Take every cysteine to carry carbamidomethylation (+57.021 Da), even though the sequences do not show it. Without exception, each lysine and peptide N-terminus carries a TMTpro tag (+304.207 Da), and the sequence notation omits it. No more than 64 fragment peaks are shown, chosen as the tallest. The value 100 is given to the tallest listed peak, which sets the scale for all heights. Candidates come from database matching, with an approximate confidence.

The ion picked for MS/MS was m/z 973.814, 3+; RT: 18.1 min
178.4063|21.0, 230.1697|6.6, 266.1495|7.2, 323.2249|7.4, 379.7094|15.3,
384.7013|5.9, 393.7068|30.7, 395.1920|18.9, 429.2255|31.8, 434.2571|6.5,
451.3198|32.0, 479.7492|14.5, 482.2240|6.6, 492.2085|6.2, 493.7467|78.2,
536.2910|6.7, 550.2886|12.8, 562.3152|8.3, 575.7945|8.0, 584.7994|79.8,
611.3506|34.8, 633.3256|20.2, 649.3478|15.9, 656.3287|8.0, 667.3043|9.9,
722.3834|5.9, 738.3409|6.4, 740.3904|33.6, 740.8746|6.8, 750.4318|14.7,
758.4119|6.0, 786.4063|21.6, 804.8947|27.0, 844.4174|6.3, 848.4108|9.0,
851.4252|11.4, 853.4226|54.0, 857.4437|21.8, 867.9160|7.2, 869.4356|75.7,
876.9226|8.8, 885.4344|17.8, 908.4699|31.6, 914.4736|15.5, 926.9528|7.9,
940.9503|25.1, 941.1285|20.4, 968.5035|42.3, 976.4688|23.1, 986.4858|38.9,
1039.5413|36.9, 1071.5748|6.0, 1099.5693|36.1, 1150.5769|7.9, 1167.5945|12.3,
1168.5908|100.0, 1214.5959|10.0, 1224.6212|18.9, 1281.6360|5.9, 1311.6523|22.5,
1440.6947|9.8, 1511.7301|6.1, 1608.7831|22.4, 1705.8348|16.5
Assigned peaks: 451.3198 -> y1; 611.3506 -> y2; 740.3904 -> y3; 869.4356 -> y4; 968.5035 -> y5; 1039.5413 -> y6; 1167.5945 -> y7; 1224.6212 -> y8; 1440.6947 -> y10; 1511.7301 -> y11; 1705.8348 -> y13; 853.4226 -> y13(2+); 434.2571 -> b1; 562.3152 -> b2; 649.3478 -> b3; 786.4063 -> b4; 393.7068 -> b4(2+); 857.4437 -> b5; 429.2255 -> b5(2+); 986.4858 -> b6; 493.7467 -> b6(2+); 1099.5693 -> b7; 550.2886 -> b7(2+); 1214.5959 -> b8; 1311.6523 -> b9; 656.3287 -> b9(2+); 1608.7831 -> b12; 804.8947 -> b12(2+); 848.4108 -> b13(2+); 876.9226 -> b14(2+); 940.9503 -> b15(2+); 976.4688 -> b16(2+); 722.3834 -> y3-H2O; 851.4252 -> y4-H2O; 1150.5769 -> y7-NH3; 575.7945 -> y7-NH3(2+); 844.4174 -> y13-H2O(2+); 384.7013 -> b4-H2O(2+); 867.9160 -> b14-H2O(2+); 758.4119 -> a4; 1071.5748 -> a7; 266.1495 -> PPA internal; 395.1920 -> PPAE internal; 482.2240 -> PPAES internal
Possible peptides: {"EQSHAEIS[+27.9949]PPAESGQAVEECK": "probable, 90%"}
PTMs: formylation on S8
Molecular formula: C110[13C]14H197N29[15N]4O45S
Bonds covered: 20 of 20
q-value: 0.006
From protein: A-kinase anchor protein 12 (AKAP12, Q02952)
Location: 246-266
Species: Homo sapiens
Measured neutral mass: 2918.420 Da

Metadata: Origin (species): Homo sapiens. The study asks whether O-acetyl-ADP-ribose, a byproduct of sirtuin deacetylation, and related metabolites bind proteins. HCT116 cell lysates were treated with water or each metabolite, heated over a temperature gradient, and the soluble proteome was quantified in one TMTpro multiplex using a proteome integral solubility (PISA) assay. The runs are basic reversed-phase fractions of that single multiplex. Proteolysis was carried out with trypsin. Setup: Orbitrap Fusion Lumos, HCD.